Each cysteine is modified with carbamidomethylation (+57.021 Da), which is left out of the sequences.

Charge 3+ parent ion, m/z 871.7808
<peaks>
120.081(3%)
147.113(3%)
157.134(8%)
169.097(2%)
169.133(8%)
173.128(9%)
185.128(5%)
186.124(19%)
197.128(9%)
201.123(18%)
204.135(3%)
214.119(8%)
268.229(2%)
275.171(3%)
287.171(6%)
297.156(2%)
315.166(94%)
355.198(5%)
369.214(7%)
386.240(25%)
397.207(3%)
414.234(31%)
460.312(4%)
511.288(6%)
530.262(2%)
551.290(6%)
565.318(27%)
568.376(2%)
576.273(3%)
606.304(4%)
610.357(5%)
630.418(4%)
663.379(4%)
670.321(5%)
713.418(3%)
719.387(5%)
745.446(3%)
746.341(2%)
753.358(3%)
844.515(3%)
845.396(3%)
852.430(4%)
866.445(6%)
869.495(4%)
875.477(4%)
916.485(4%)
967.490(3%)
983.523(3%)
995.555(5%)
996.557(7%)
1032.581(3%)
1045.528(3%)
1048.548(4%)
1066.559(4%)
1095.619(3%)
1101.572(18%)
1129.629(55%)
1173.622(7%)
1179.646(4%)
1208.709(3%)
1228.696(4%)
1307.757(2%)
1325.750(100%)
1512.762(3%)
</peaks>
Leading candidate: AFSGTNIHALMGIGAAPEGVISAAAMR (45%)
Explained peaks: 120.08 = imm(F) | 551.29 = y11^2 | 606.30 = y6 | 719.39 = y7 | 875.48 = y9 | 1066.56 = y22-18^2 | 1101.57 = y11 | 1512.76 = b16

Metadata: Organism(s): Synechocystis sp. PCC 6803 substr. GT-S. Conditions of this sample: treatment: BS3 chemical cross-linking. Proteins were cut into peptides with trypsin. Data acquired on Q Exactive HF.